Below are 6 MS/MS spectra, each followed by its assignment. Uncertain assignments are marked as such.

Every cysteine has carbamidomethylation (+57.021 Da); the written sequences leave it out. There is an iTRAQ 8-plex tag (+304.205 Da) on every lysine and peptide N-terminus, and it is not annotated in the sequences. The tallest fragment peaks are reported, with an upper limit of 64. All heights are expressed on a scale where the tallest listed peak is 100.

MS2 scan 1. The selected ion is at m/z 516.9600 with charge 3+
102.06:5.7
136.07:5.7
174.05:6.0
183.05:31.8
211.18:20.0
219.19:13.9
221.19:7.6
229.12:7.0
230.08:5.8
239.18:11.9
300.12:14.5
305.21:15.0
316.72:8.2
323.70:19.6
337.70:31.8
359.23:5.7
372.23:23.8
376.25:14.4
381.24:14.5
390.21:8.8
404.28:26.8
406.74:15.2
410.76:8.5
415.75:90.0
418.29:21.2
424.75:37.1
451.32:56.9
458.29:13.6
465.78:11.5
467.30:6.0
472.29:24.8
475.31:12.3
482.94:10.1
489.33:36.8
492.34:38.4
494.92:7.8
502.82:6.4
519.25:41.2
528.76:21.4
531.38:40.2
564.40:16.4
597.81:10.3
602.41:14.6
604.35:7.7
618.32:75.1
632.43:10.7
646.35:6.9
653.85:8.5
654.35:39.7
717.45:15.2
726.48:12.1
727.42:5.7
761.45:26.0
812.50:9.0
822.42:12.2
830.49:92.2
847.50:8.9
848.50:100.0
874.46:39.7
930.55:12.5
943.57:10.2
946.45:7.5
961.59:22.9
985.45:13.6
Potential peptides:
1. ALLDNVVEQSR at M+1: 0.99
Calculated mass: 1546.8622 Da
Fragment ions:
102.06:5.7 (E immonium)
136.07:5.7 (?)
174.05:6.0 (?)
183.05:31.8 (?)
211.18:20.0 (?)
219.19:13.9 (?)
221.19:7.6 (?)
229.12:7.0 (?)
230.08:5.8 (?)
239.18:11.9 (?)
300.12:14.5 (?)
305.21:15.0 (cleaved tag)
316.72:8.2 (?)
323.70:19.6 (?)
337.70:31.8 (?)
359.23:5.7 (?)
372.23:23.8 (?)
376.25:14.4 (b1)
381.24:14.5 (?)
390.21:8.8 (y3)
404.28:26.8 (?)
406.74:15.2 (?)
410.76:8.5 (?)
415.75:90.0 (?)
418.29:21.2 (?)
424.75:37.1 (?)
451.32:56.9 (?)
458.29:13.6 (?)
465.78:11.5 (?)
467.30:6.0 (?)
472.29:24.8 (?)
475.31:12.3 (?)
482.94:10.1 (?)
489.33:36.8 (b2)
492.34:38.4 (?)
494.92:7.8 (?)
502.82:6.4 (?)
519.25:41.2 (y4)
528.76:21.4 (?)
531.38:40.2 (?)
564.40:16.4 (?)
597.81:10.3 (?)
602.41:14.6 (b3)
604.35:7.7 (?)
618.32:75.1 (y5)
632.43:10.7 (?)
646.35:6.9 (?)
653.85:8.5 (?)
654.35:39.7 (?)
717.45:15.2 (b4)
726.48:12.1 (?)
727.42:5.7 (?)
761.45:26.0 (?)
812.50:9.0 (?)
822.42:12.2 (?)
830.49:92.2 (?)
847.50:8.9 (?)
848.50:100.0 (?)
874.46:39.7 (?)
930.55:12.5 (b6)
943.57:10.2 (?)
946.45:7.5 (y8)
961.59:22.9 (?)
985.45:13.6 (?)

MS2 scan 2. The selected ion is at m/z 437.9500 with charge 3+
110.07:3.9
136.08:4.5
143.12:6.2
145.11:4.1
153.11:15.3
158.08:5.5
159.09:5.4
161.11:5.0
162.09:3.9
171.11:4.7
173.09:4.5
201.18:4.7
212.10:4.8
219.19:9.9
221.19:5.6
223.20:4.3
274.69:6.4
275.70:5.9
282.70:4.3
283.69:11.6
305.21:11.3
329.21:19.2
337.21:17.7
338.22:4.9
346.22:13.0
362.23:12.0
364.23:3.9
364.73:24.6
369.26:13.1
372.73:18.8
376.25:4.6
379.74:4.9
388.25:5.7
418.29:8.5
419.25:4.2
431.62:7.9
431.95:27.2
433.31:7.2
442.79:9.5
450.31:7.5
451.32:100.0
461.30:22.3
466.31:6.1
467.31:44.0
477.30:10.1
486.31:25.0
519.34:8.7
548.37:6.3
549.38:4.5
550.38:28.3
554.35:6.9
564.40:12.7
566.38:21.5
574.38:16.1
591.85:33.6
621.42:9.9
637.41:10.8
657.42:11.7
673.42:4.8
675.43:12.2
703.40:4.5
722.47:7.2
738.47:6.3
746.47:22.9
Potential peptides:
1. VQGTGIK at M+1: 0.70
2. something else: 0.30
Fragment ions:
110.07:3.9 (?)
136.08:4.5 (?)
143.12:6.2 (?)
145.11:4.1 (?)
153.11:15.3 (?)
158.08:5.5 (?)
159.09:5.4 (?)
161.11:5.0 (?)
162.09:3.9 (?)
171.11:4.7 (?)
173.09:4.5 (?)
201.18:4.7 (?)
212.10:4.8 (?)
219.19:9.9 (?)
221.19:5.6 (?)
223.20:4.3 (?)
274.69:6.4 (?)
275.70:5.9 (?)
282.70:4.3 (y2++)
283.69:11.6 (?)
305.21:11.3 (cleaved tag)
329.21:19.2 (?)
337.21:17.7 (?)
338.22:4.9 (?)
346.22:13.0 (?)
362.23:12.0 (?)
364.23:3.9 (?)
364.73:24.6 (?)
369.26:13.1 (?)
372.73:18.8 (?)
376.25:4.6 (?)
379.74:4.9 (?)
388.25:5.7 (?)
418.29:8.5 (?)
419.25:4.2 (?)
431.62:7.9 (?)
431.95:27.2 (?)
433.31:7.2 (y1-H2O)
442.79:9.5 (?)
450.31:7.5 (?)
451.32:100.0 (y1)
461.30:22.3 (?)
466.31:6.1 (?)
467.31:44.0 (?)
477.30:10.1 (?)
486.31:25.0 (?)
519.34:8.7 (?)
548.37:6.3 (?)
549.38:4.5 (?)
550.38:28.3 (?)
554.35:6.9 (?)
564.40:12.7 (y2)
566.38:21.5 (?)
574.38:16.1 (?)
591.85:33.6 (?)
621.42:9.9 (y3)
637.41:10.8 (?)
657.42:11.7 (?)
673.42:4.8 (?)
675.43:12.2 (?)
703.40:4.5 (?)
722.47:7.2 (y4)
738.47:6.3 (?)
746.47:22.9 (?)

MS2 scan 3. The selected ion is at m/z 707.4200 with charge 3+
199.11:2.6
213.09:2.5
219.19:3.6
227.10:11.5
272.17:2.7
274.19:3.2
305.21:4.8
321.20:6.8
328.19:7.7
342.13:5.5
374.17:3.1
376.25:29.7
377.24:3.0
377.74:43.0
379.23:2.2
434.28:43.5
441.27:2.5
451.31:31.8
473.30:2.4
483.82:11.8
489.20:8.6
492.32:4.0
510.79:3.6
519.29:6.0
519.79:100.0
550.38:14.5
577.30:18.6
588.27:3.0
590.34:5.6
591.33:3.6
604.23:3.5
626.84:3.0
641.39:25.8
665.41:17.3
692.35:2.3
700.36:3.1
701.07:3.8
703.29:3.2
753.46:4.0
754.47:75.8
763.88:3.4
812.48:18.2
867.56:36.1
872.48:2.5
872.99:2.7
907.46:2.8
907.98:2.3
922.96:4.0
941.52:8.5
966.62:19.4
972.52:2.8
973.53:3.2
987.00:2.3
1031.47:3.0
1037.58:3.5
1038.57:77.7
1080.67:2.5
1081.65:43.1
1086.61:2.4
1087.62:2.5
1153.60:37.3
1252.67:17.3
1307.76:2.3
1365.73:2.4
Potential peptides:
1. APPALIVDPEFDVK at M+1: 0.99
Calculated mass: 2118.2186 Da
Fragment ions:
199.11:2.6 (int. PE-CO)
213.09:2.5 (int. DP)
219.19:3.6 (?)
227.10:11.5 (int. PE)
272.17:2.7 (?)
274.19:3.2 (?)
305.21:4.8 (cleaved tag)
321.20:6.8 (?)
328.19:7.7 (int. IVD)
342.13:5.5 (int. DPE)
374.17:3.1 (int. PEF)
376.25:29.7 (b1)
377.24:3.0 (?)
377.74:43.0 (?)
379.23:2.2 (int. PPAL)
434.28:43.5 (?)
441.27:2.5 (int. LIVD)
451.31:31.8 (y1)
473.30:2.4 (b2)
483.82:11.8 (?)
489.20:8.6 (int. DPEF)
492.32:4.0 (?)
510.79:3.6 (y6-H2O++)
519.29:6.0 (?)
519.79:100.0 (y6++)
550.38:14.5 (y2)
577.30:18.6 (y7++)
588.27:3.0 (int. PEFDV)
590.34:5.6 (?)
591.33:3.6 (?)
604.23:3.5 (?)
626.84:3.0 (y8++)
641.39:25.8 (b4)
665.41:17.3 (y3)
692.35:2.3 (?)
700.36:3.1 (?)
701.07:3.8 (precursor-H2O+++)
703.29:3.2 (?)
753.46:4.0 (?)
754.47:75.8 (b5)
763.88:3.4 (?)
812.48:18.2 (y4)
867.56:36.1 (b6)
872.48:2.5 (y13++)
872.99:2.7 (?)
907.46:2.8 (?)
907.98:2.3 (?)
922.96:4.0 (?)
941.52:8.5 (y5)
966.62:19.4 (b7)
972.52:2.8 (?)
973.53:3.2 (?)
987.00:2.3 (?)
1031.47:3.0 (?)
1037.58:3.5 (?)
1038.57:77.7 (y6)
1080.67:2.5 (?)
1081.65:43.1 (b8)
1086.61:2.4 (?)
1087.62:2.5 (?)
1153.60:37.3 (y7)
1252.67:17.3 (y8)
1307.76:2.3 (b10)
1365.73:2.4 (y9)

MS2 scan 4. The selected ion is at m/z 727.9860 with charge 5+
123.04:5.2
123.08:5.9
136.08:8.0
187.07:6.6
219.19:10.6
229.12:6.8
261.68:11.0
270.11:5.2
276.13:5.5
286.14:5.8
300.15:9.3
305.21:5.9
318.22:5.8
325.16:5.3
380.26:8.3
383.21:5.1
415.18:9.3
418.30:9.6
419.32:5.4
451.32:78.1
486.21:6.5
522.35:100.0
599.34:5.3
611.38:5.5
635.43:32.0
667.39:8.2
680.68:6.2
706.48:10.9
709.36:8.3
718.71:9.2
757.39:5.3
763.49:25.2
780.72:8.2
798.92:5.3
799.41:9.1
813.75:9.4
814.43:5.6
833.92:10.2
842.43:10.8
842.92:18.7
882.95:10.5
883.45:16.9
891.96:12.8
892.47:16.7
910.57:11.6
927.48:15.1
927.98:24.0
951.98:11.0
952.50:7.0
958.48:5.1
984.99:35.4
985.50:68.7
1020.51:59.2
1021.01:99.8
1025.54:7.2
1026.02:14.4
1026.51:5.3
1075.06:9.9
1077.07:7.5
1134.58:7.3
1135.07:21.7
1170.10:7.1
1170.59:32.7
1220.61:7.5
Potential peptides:
1. LFDYDTVTSHLSVADAIDAVESAFGALAK at M+1: 0.99
Calculated mass: 3633.9028 Da
Fragment ions:
123.04:5.2 (?)
123.08:5.9 (?)
136.08:8.0 (Y immonium)
187.07:6.6 (int. AD)
219.19:10.6 (?)
229.12:6.8 (int. ID)
261.68:11.0 (y2++)
270.11:5.2 (?)
276.13:5.5 (int. AFG)
286.14:5.8 (int. VAD)
300.15:9.3 (int. DAI)
305.21:5.9 (cleaved tag)
318.22:5.8 (y3++)
325.16:5.3 (?)
380.26:8.3 (?)
383.21:5.1 (?)
415.18:9.3 (int. DAID)
418.30:9.6 (b1)
419.32:5.4 (?)
451.32:78.1 (y1)
486.21:6.5 (?)
522.35:100.0 (y2)
599.34:5.3 (y9++)
611.38:5.5 (?)
635.43:32.0 (y3)
667.39:8.2 (?)
680.68:6.2 (?)
706.48:10.9 (y4)
709.36:8.3 (?)
718.71:9.2 (?)
757.39:5.3 (?)
763.49:25.2 (y5)
780.72:8.2 (?)
798.92:5.3 (b11++)
799.41:9.1 (?)
813.75:9.4 (?)
814.43:5.6 (?)
833.92:10.2 (?)
842.43:10.8 (b12++)
842.92:18.7 (?)
882.95:10.5 (b13-H2O++)
883.45:16.9 (b13-H2O++ isotope)
891.96:12.8 (b13++)
892.47:16.7 (b13++ isotope)
910.57:11.6 (y6)
927.48:15.1 (b14++)
927.98:24.0 (b14++ isotope)
951.98:11.0 (?)
952.50:7.0 (?)
958.48:5.1 (b5)
984.99:35.4 (b15++)
985.50:68.7 (b15++ isotope)
1020.51:59.2 (b16++)
1021.01:99.8 (b16++ isotope)
1025.54:7.2 (?)
1026.02:14.4 (?)
1026.51:5.3 (?)
1075.06:9.9 (?)
1077.07:7.5 (?)
1134.58:7.3 (b18++)
1135.07:21.7 (?)
1170.10:7.1 (b19++)
1170.59:32.7 (?)
1220.61:7.5 (?)

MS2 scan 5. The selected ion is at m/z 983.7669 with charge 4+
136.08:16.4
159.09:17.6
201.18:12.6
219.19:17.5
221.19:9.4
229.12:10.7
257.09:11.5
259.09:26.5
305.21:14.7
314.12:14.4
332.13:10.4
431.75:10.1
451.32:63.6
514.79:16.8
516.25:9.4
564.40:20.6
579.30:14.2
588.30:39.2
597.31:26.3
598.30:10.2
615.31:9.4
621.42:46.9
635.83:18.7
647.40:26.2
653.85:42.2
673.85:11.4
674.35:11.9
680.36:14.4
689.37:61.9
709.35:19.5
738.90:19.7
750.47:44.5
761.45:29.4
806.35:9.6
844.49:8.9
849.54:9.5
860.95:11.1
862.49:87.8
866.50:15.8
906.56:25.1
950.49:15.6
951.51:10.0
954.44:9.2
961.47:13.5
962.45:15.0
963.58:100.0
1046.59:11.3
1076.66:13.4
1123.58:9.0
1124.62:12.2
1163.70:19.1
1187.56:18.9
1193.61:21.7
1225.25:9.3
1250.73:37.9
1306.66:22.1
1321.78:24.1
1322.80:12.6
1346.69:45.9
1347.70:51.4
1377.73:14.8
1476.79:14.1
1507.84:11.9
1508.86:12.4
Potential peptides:
1. GATINTPSM[Oxidation]LAVEDYIDALQWASSIGGVEGLK at M+1: 0.85
2. GATINTPSM[Oxidation]LAVEDYIDALQ[Deamidated]WASSIGGVEGLK: 0.15
Calculated mass: 3930.0546 Da
Fragment ions (top candidate):
136.08:16.4 (Y immonium)
159.09:17.6 (W immonium)
201.18:12.6 (?)
219.19:17.5 (?)
221.19:9.4 (?)
229.12:10.7 (int. VE)
257.09:11.5 (?)
259.09:26.5 (?)
305.21:14.7 (?)
314.12:14.4 (int. PSM[Oxidation]-H2O)
332.13:10.4 (int. PSM[Oxidation])
431.75:10.1 (?)
451.32:63.6 (y1)
514.79:16.8 (?)
516.25:9.4 (int. PSM[Oxidation]LA)
564.40:20.6 (y2)
579.30:14.2 (?)
588.30:39.2 (?)
597.31:26.3 (?)
598.30:10.2 (?)
615.31:9.4 (int. PSM[Oxidation]LAV)
621.42:46.9 (y3)
635.83:18.7 (?)
647.40:26.2 (b4)
653.85:42.2 (?)
673.85:11.4 (?)
674.35:11.9 (?)
680.36:14.4 (?)
689.37:61.9 (?)
709.35:19.5 (?)
738.90:19.7 (?)
750.47:44.5 (y4)
761.45:29.4 (b5)
806.35:9.6 (?)
844.49:8.9 (b6-H2O)
849.54:9.5 (y5)
860.95:11.1 (?)
862.49:87.8 (b6)
866.50:15.8 (y14-NH3++)
906.56:25.1 (y6)
950.49:15.6 (?)
951.51:10.0 (?)
954.44:9.2 (?)
961.47:13.5 (?)
962.45:15.0 (?)
963.58:100.0 (y7)
1046.59:11.3 (b8)
1076.66:13.4 (y8)
1123.58:9.0 (?)
1124.62:12.2 (?)
1163.70:19.1 (y9)
1187.56:18.9 (?)
1193.61:21.7 (b9)
1225.25:9.3 (?)
1250.73:37.9 (y10)
1306.66:22.1 (?)
1321.78:24.1 (y11)
1322.80:12.6 (?)
1346.69:45.9 (?)
1347.70:51.4 (?)
1377.73:14.8 (b11)
1476.79:14.1 (b12)
1507.84:11.9 (y12)
1508.86:12.4 (y12 isotope)

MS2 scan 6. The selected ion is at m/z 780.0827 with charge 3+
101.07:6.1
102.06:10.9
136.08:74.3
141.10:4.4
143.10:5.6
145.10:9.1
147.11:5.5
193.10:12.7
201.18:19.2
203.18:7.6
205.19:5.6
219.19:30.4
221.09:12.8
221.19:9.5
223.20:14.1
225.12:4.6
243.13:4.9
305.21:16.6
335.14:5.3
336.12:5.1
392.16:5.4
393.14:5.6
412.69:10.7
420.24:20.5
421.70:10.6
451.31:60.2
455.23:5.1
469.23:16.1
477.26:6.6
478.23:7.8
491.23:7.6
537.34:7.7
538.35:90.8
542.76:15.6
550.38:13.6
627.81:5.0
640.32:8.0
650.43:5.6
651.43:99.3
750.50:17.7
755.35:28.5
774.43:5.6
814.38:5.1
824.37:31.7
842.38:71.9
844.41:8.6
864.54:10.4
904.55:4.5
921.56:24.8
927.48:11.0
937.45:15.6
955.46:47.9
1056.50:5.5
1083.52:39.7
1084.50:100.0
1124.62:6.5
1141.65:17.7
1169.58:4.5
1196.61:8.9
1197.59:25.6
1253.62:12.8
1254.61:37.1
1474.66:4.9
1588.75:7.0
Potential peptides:
1. DGYDSIQ[Deamidated]IGYGNVLSK: 0.98
Calculated mass: 2337.2314 Da
Fragment ions:
101.07:6.1 (?)
102.06:10.9 (?)
136.08:74.3 (Y immonium)
141.10:4.4 (?)
143.10:5.6 (?)
145.10:9.1 (?)
147.11:5.5 (?)
193.10:12.7 (int. GY-CO)
201.18:19.2 (?)
203.18:7.6 (?)
205.19:5.6 (?)
219.19:30.4 (?)
221.09:12.8 (int. GY)
221.19:9.5 (?)
223.20:14.1 (?)
225.12:4.6 (?)
243.13:4.9 (int. IQ[Deamidated])
305.21:16.6 (cleaved tag)
335.14:5.3 (int. YGN)
336.12:5.1 (int. GYD)
392.16:5.4 (?)
393.14:5.6 (?)
412.69:10.7 (?)
420.24:20.5 (b1)
421.70:10.6 (?)
451.31:60.2 (y1)
455.23:5.1 (?)
469.23:16.1 (?)
477.26:6.6 (b2)
478.23:7.8 (?)
491.23:7.6 (?)
537.34:7.7 (?)
538.35:90.8 (y2)
542.76:15.6 (?)
550.38:13.6 (?)
627.81:5.0 (?)
640.32:8.0 (b3)
650.43:5.6 (?)
651.43:99.3 (y3)
750.50:17.7 (y4)
755.35:28.5 (b4)
774.43:5.6 (?)
814.38:5.1 (a5)
824.37:31.7 (b5-H2O)
842.38:71.9 (b5)
844.41:8.6 (?)
864.54:10.4 (y5)
904.55:4.5 (y6-NH3)
921.56:24.8 (y6)
927.48:11.0 (?)
937.45:15.6 (b6-H2O)
955.46:47.9 (b6)
1056.50:5.5 (a7)
1083.52:39.7 (?)
1084.50:100.0 (b7)
1124.62:6.5 (y8-NH3)
1141.65:17.7 (y8)
1169.58:4.5 (?)
1196.61:8.9 (?)
1197.59:25.6 (b8)
1253.62:12.8 (?)
1254.61:37.1 (b9)
1474.66:4.9 (?)
1588.75:7.0 (b12)

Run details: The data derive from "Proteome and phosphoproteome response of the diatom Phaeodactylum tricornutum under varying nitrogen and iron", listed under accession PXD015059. The sample material stems from Phaeodactylum tricornutum. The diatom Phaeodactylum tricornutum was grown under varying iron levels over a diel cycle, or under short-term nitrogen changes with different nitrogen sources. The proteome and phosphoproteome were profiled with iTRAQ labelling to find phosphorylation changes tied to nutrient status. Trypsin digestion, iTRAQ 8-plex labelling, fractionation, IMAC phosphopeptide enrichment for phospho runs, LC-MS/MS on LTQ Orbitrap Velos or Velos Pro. The protease used was trypsin. These spectra were measured on LTQ Orbitrap Velos.